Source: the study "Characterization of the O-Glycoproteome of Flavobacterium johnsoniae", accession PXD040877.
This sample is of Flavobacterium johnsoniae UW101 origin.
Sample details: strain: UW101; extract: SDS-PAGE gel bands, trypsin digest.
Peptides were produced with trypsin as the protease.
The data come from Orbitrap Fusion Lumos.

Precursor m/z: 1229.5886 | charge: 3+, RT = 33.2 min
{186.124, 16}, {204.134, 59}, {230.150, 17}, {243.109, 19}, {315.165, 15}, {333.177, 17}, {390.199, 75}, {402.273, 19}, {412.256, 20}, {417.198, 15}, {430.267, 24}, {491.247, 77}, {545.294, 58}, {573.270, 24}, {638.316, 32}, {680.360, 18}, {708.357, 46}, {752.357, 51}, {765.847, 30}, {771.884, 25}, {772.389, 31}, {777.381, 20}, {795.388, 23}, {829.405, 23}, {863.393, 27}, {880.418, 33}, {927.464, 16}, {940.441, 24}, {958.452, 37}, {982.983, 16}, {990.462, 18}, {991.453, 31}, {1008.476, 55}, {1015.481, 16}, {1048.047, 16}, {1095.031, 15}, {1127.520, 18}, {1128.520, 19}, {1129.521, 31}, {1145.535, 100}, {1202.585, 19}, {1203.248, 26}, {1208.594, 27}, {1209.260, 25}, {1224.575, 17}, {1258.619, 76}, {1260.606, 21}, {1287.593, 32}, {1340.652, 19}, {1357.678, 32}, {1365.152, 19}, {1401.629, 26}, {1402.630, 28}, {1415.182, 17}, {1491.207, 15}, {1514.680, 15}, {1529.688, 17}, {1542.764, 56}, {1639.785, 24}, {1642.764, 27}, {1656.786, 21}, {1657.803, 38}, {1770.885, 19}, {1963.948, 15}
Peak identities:
* 186.124 = y2-H2O
* 204.134 = y2
* 230.150 = b2
* 243.109 = internal NQ
* 315.165 = y3-H2O
* 333.177 = y3
* 390.199 = y4
* 402.273 = a4
* 412.256 = b4-H2O
* 417.198 = internal TTVD
* 430.267 = b4
* 491.247 = y5
* 545.294 = b5
* 573.270 = y10++
* 638.316 = y6
* 680.360 = a6
* 708.357 = b6
* 752.357 = y7
* 771.884 = y14++
* 772.389 = y14++ M+1
* 777.381 = b7-H2O
* 795.388 = b7
* 863.393 = y8-NH3
* 880.418 = y8
* 940.441 = b8-H2O
* 958.452 = b8
* 990.462 = y9-H2O
* 991.453 = y9-NH3
* 1008.476 = y9
* 1015.481 = b9
* 1127.520 = y10-H2O
* 1128.520 = y10-H2O M+1
* 1129.521 = b10
* 1145.535 = y10
* 1258.619 = y11
* 1287.593 = b12
* 1340.652 = y12-NH3
* 1357.678 = y12
* 1365.152 = y25++
* 1401.629 = b13
* 1402.630 = b13 M+1
* 1529.688 = b14
* 1542.764 = y14
* 1639.785 = y15-NH3
* 1642.764 = b15
ID: KTTVDYSYGNSANQIQM(+15.99)LNGQVLHQQNFTGEGK, 0.99
Modified residues: oxidation on M17
Precursor mass error: +0.2 ppm
Protein match: Peptidase S8 and S53, subtilisin, kexin, sedolisin (Fjoh_2389, A5FHB0)
Residues: 139-171
Taxon: Flavobacterium johnsoniae
Peptide ends: one end was not made by the enzyme